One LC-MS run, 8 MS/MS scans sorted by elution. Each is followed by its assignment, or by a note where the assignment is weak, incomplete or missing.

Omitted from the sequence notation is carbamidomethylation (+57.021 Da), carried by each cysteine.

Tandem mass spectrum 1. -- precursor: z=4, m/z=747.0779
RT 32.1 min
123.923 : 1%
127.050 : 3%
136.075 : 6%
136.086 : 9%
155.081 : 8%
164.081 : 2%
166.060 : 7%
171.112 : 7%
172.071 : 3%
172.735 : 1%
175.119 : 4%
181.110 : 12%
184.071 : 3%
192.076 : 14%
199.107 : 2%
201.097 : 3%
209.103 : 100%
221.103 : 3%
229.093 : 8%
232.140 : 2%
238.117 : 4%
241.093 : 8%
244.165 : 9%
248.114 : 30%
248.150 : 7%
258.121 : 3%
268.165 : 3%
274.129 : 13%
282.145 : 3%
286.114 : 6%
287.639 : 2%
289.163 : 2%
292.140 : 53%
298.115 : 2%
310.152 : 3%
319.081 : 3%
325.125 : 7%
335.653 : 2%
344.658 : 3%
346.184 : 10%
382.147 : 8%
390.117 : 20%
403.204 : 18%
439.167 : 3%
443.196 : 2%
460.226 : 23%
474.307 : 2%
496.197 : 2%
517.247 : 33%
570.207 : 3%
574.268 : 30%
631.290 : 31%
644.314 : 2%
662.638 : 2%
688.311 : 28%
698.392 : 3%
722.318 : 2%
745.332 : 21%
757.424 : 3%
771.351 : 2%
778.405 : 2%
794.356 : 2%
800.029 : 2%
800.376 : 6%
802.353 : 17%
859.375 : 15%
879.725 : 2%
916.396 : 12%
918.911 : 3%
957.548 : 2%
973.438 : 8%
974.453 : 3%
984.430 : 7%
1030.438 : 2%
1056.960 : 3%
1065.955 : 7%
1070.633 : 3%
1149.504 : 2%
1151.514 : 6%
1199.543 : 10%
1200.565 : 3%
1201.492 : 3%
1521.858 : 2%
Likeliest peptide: AHT(+79.97)PTPGIYMGRPTHSGGGGGGGGGGGGGGGGGGR
Posterior probability: 85%
Close rivals: AHTPT(+79.97)PGIYMGRPTHSGGGGGGGGGGGGGGGGGGR, 10%
Ion assignments (top candidate):
209.103: b2
292.140: b3-H3PO4
517.247: y7
631.290: y9
574.268: y8
688.311: y10
460.226: y6
745.332: y11
390.117: b3
403.204: y5
802.353: y12
859.375: y13
916.396: y14
181.110: a2
1199.543: y30(2+)
346.184: y4
229.093: internal GGGG
155.081: internal PG
984.430: y26(2+)
171.112: internal GI
1065.955: y27(2+)
136.075: immonium Y
175.119: y1
570.207: b5-H2O
268.165: internal PGI
172.071: internal GGG
319.081: internal HT(+79.97)
1056.960: y27-H2O(2+)
344.658: y10(2+)
918.911: y25(2+)
800.029: y30(3+)
199.107: internal PT
289.163: y3
287.639: y8(2+)
644.314: b7-H3PO4
1149.504: b25(2+)
443.196: y6-NH3
1030.438: y16
232.140: y2

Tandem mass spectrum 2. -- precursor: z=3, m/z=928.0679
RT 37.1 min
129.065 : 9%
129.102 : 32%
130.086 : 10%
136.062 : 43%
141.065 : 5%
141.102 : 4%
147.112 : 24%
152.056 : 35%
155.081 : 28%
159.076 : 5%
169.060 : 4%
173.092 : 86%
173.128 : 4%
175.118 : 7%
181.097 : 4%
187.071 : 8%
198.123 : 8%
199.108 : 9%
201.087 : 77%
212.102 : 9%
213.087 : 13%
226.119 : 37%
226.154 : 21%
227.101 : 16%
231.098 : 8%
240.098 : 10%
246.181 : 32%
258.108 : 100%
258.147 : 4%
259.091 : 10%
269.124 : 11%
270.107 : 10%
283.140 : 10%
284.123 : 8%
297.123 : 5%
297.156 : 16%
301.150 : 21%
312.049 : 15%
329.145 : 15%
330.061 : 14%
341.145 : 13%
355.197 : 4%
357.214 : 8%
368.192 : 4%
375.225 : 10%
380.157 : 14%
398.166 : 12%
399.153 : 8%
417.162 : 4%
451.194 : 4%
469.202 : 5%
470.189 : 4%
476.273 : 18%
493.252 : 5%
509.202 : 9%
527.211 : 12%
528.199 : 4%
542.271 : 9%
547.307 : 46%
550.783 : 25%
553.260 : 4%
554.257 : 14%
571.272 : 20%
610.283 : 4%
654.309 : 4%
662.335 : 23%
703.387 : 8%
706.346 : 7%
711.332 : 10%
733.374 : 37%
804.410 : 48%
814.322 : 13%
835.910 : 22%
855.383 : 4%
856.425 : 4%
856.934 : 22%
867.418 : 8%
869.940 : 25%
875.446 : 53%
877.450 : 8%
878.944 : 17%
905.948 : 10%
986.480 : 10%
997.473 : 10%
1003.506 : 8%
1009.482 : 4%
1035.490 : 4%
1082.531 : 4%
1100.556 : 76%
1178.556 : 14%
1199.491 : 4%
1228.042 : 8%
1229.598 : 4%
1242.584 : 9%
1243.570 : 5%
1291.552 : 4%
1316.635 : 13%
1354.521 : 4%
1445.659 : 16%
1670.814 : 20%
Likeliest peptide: AEGAGTEEEGT(+79.97)PKESEPQAAADATEVK
Posterior probability: 95%
Ion assignments:
258.108: b3
173.092: a2
201.087: b2
1100.556: y11
875.446: y9
804.410: y8
547.307: y5
226.119: internal PQ
733.374: y7
129.102: y1-H2O
246.181: y2
550.783: y11(2+)
147.112: y1
662.335: y6
835.910: y16(2+)
226.154: internal PK
301.150: a4
571.272: internal PKESE
1670.814: y16
476.273: y4
1445.659: y14
297.156: internal PQA
227.101: internal EP
329.145: b4
554.257: internal PQAAAD
213.087: internal TE-H2O
1316.635: y13
259.091: internal EE
130.086: y1-NH3
905.948: y18-H3PO4(2+)
240.098: b3-H2O
375.225: y3
986.480: y10-NH3
129.065: internal GA
542.271: y11-NH3(2+)
1242.584: y25-H3PO4(2+)
199.108: internal EP-CO
1003.506: y10
357.214: y3-H2O
187.071: internal EG
198.123: internal PQ-CO
231.098: internal TE
469.202: b6-H2O
159.076: internal GT
141.065: internal GT-H2O
493.252: y10-H2O(2+)
417.162: internal GTEE
368.192: internal PQAA
169.060: internal EG-H2O
1229.598: y12
355.197: internal PKE
258.147: internal KE
1291.552: y25(2+)

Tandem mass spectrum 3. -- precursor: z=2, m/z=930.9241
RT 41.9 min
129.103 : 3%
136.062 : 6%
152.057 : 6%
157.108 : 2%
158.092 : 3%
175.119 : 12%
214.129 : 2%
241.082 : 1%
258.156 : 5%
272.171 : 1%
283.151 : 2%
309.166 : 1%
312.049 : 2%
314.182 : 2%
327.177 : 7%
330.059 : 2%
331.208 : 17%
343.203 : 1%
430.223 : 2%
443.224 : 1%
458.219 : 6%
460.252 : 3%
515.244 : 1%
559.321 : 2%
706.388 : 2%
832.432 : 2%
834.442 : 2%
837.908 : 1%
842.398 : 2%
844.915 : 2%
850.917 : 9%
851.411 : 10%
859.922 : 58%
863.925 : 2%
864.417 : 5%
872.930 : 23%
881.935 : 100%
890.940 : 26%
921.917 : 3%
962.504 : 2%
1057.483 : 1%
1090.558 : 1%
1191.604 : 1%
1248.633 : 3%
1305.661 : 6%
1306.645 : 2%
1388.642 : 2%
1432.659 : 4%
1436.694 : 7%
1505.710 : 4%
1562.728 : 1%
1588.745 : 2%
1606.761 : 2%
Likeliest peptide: RTS(+79.97)MGGTQQQFVEGVR
Posterior probability: 98%
Ion assignments:
881.935: p-H3PO4(2+)
331.208: y3
175.119: y1
327.177: b3-H3PO4
1436.694: y13
458.219: b4-H3PO4
1305.661: y12
258.156: b2
1432.659: b13-H3PO4
1505.710: y14-H3PO4
921.917: p-H2O(2+)
158.092: y1-NH3
1248.633: y11
460.252: y4
1606.761: y15-H3PO4
314.182: y3-NH3
962.504: y8
1588.745: b15-H3PO4
706.388: y6
834.442: y7
157.108: y1-H2O
559.321: y5
1090.558: y9
443.224: y4-NH3
1057.483: b10-H3PO4
1191.604: y10
515.244: b5-H3PO4

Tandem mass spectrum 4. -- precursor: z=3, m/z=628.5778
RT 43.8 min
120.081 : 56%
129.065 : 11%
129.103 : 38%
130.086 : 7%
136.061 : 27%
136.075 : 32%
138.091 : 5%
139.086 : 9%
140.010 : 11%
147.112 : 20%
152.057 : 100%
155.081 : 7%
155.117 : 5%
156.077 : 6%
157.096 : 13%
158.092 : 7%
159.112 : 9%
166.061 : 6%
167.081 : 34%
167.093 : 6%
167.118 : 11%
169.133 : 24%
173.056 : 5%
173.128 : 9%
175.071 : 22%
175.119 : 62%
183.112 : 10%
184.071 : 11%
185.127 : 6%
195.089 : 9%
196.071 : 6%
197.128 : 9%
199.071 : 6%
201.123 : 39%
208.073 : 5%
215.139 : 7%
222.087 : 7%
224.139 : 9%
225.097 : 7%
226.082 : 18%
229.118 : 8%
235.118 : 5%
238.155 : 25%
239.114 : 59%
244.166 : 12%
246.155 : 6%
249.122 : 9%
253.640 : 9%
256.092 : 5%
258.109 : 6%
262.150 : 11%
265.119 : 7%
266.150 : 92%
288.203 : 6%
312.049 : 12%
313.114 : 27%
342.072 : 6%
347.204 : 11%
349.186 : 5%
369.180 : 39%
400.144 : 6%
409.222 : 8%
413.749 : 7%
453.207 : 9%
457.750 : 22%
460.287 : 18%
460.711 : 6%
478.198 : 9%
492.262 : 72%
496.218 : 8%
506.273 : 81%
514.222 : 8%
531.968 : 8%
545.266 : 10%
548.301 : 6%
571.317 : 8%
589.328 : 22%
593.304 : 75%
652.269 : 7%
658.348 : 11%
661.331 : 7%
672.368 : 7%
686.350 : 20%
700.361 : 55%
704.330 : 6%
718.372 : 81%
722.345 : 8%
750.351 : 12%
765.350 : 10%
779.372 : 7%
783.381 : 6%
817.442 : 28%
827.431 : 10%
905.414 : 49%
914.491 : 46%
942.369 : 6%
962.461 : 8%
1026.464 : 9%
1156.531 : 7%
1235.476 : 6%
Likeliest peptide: THSTSS(+79.97)SIGS(+79.97)GESPFSR
Posterior probability: 45%
Close rivals: THSTSSS(+79.97)IGS(+79.97)GESPFSR, 30%; THS(+79.97)TSSSIGS(+79.97)GESPFSR, 10%; THSTS(+79.97)SSIGS(+79.97)GESPFSR, 5%
Ion assignments (top candidate):
506.273: y4
593.304: y5
175.119: y1
239.114: b2
120.081: immonium F
905.414: y9-H3PO4
262.150: y2
453.207: y9-H3PO4(2+)
253.640: y4(2+)
409.222: y3
514.222: b5
722.345: y6
496.218: b5-H2O
779.372: y7
158.092: y1-NH3
704.330: y6-H2O
342.072: internal SS(+79.97)S
942.369: p(2+)

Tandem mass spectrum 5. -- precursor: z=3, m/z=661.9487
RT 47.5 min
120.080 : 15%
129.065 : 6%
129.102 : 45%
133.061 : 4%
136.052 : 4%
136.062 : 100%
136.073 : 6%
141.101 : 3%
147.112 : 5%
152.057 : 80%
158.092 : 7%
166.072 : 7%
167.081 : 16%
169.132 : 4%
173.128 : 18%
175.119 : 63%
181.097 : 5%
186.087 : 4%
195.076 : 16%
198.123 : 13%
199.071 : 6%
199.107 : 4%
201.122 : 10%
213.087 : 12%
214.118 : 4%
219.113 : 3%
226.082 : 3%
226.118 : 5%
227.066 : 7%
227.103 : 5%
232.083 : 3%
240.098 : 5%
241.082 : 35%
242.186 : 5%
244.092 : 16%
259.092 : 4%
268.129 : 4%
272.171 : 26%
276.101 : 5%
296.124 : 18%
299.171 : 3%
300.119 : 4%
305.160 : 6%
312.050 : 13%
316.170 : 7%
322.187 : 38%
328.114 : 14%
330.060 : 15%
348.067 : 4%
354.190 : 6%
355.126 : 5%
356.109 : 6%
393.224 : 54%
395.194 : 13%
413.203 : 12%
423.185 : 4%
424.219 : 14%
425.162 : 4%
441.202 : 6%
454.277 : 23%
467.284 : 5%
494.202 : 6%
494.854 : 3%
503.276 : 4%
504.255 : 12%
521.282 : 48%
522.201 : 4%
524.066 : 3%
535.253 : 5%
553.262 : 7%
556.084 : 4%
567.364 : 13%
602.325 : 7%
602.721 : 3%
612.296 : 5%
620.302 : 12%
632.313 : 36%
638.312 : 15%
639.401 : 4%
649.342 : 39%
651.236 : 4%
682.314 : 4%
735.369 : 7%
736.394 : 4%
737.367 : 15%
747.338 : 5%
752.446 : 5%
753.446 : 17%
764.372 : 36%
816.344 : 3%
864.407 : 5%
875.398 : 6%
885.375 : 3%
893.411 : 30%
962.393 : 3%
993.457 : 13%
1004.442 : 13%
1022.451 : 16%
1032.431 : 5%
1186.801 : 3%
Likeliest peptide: (-17.03)-QESLKS(+79.97)PEEEDQQAFR
Posterior probability: 99%
Ion assignments:
175.119: y1
393.224: y3
521.282: y4
649.342: y5
322.187: y2
764.372: y6
632.313: y5-NH3
241.082: b2
893.411: y7
173.128: internal SL-CO
1022.451: y8
244.092: internal DQ
120.080: immonium F
638.312: b6-H3PO4
328.114: b3
1004.442: y8-H2O
993.457: b9-H3PO4
413.203: a4
504.255: y4-NH3
213.087: a2
201.122: internal SL
158.092: y1-NH3
735.369: b7-H3PO4
875.398: y7-H2O
305.160: y2-NH3
441.202: b4
747.338: y6-NH3
864.407: b8-H3PO4
242.186: internal LK
227.103: internal PE
300.119: a3
259.092: internal EE
503.276: y4-H2O
423.185: b4-H2O
199.107: internal PE-CO
962.393: b8
219.113: internal AF

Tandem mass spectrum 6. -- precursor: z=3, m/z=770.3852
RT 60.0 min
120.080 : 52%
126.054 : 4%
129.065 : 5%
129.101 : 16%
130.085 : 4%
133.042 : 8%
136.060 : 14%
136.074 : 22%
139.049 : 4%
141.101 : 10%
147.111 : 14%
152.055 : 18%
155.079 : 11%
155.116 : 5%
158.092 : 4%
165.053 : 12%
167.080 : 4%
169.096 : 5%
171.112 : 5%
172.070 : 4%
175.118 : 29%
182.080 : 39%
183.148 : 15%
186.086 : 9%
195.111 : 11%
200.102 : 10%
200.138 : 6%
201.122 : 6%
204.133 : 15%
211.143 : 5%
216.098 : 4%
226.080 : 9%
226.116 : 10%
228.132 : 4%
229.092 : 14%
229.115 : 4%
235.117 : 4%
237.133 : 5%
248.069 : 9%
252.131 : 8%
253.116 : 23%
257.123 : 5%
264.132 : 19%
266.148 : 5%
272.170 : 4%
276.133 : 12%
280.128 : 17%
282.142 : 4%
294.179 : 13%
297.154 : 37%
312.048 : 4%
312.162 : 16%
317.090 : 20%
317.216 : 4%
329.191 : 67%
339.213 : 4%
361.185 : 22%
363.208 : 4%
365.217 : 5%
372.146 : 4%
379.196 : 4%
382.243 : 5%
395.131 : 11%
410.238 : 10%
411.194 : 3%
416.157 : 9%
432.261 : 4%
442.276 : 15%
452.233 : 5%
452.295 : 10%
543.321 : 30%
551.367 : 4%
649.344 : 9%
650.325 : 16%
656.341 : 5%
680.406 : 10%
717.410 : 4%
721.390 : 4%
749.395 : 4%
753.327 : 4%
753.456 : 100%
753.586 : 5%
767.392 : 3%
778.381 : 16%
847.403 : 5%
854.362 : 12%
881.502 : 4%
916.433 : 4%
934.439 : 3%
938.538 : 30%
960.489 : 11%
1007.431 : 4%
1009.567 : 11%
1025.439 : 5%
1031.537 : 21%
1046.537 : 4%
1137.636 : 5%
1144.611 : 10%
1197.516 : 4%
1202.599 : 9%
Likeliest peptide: RIS(+79.97)IVESCFGAAGQPLTIPGR
Posterior probability: 99%
Ion assignments:
753.456: y7
329.191: y3
120.080: immonium F
938.538: y9
543.321: y5
175.118: y1
312.162: y3-NH3
778.381: b6
442.276: y4
276.133: internal FGA
1009.567: y10
680.406: b6-H3PO4
200.102: internal GAA
452.295: b4-H3PO4
1202.599: b11-H3PO4
649.344: b5
133.042: immonium C(cam)
257.123: internal AGQ
1025.439: b8
847.403: b7-H2O
1137.636: y12
272.170: y5(2+)
551.367: b5-H3PO4
339.213: b3-H3PO4
1007.431: b8-H2O
432.261: y8-H2O(2+)
158.092: y1-NH3
934.439: b17(2+)

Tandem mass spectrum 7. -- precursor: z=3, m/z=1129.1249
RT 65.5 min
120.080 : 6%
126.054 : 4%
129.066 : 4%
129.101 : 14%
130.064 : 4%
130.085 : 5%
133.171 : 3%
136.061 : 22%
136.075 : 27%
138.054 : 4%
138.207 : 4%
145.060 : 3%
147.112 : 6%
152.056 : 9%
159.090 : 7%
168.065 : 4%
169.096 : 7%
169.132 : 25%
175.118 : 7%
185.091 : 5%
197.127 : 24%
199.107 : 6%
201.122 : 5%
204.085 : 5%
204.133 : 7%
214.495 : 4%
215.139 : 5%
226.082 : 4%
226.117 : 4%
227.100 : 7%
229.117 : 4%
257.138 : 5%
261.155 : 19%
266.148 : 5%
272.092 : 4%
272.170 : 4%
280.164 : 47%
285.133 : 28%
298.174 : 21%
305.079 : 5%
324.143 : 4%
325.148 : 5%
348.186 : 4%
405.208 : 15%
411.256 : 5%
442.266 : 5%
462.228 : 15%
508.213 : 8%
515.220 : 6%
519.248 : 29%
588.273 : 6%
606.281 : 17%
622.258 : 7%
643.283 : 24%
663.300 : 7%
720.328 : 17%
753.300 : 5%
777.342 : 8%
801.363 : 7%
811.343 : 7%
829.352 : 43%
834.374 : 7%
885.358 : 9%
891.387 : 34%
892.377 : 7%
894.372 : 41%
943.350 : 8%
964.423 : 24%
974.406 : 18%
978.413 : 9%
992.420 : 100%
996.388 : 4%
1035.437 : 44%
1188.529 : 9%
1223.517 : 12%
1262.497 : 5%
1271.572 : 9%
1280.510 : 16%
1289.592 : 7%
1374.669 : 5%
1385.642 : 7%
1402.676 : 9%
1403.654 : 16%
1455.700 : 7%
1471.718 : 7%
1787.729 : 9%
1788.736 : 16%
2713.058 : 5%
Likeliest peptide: HFTEQWYPVTLPT(+79.97)GS(+79.97)GGSGGMGSGGGGGSGGGSGGK
Posterior probability: 50%
Close rivals: HFTEQWYPVTLPTGS(+79.97)GGS(+79.97)GGMGSGGGGGSGGGSGGK, 30%; HFTEQWYPVTLPT(+79.97)GSGGS(+79.97)GGMGSGGGGGSGGGSGGK, 15%
Ion assignments (top candidate):
992.420: b7
280.164: internal PVT-H2O
1035.437: y15
829.352: b6
891.387: y13
519.248: y7
285.133: b2
136.075: immonium Y
169.132: internal PV-CO
197.127: internal PV
643.283: b5
964.423: a7
298.174: internal PVT
261.155: y3
974.406: b7-H2O
606.281: y8
720.328: y10
1280.510: y18
462.228: y6
405.208: y5
129.101: y1-H2O
1223.517: y17
1271.572: b10-H2O
1188.529: b9
978.413: y14
1402.676: b11
943.350: y25-H3PO4(2+)
777.342: y11
663.300: y9
801.363: a6
811.343: b6-H2O
204.133: y2
159.090: immonium W
1385.642: b11-NH3
1289.592: b10
834.374: y12
120.080: immonium F
515.220: b4
147.112: y1
588.273: y8-H2O
201.122: internal VT
257.138: a2
1262.497: y18-H2O
1374.669: a11
130.085: y1-NH3
411.256: internal PVTL
215.139: internal TL
348.186: y4
145.060: internal GS

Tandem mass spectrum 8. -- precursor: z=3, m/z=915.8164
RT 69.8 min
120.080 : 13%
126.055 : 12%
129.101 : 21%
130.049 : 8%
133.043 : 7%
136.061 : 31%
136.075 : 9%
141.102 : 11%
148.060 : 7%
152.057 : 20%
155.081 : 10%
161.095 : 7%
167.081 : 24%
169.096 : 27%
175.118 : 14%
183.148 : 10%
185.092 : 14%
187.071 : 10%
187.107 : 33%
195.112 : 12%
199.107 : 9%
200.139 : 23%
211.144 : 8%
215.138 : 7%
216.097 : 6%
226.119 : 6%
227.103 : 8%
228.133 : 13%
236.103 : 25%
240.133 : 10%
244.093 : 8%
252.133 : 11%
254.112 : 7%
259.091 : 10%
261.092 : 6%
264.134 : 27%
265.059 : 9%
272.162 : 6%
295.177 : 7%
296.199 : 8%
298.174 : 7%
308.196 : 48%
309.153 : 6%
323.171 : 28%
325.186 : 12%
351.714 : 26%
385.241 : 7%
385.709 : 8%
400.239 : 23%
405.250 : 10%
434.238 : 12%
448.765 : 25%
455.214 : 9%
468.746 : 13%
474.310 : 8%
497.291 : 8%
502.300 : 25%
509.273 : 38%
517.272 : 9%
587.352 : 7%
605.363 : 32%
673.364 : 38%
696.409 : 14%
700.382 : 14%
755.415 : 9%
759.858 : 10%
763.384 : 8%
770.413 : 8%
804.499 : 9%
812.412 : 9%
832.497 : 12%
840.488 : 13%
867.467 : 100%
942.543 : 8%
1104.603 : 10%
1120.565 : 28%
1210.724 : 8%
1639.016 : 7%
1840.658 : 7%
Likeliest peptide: NLPPLPSLPPPPPPLPSS(+79.97)PPPTSVNR
Posterior probability: 80%
Close rivals: NLPPLPSLPPPPPPLPS(+79.97)SPPPTSVNR, 10%
Ion assignments (top candidate):
867.467: y8
308.196: internal LPP
673.364: y6
605.363: internal PPLPSL
1120.565: y11-H3PO4
502.300: internal PPPPL
200.139: a2
175.118: y1
468.746: y9-H3PO4(2+)
228.133: b2
434.238: y8(2+)
832.497: b8
325.186: b3
405.250: internal PPLP
804.499: a8
770.413: y7
763.384: y14(2+)
385.709: y7(2+)
298.174: internal LPS

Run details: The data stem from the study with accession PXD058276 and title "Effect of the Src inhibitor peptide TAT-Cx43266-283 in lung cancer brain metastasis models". Taxonomy: Mus musculus. Sample conditions: extract: phosphopeptides (titanium dioxide enrichment). The proteins underwent trypsin digestion. Mass spectrometer used: Q Exactive.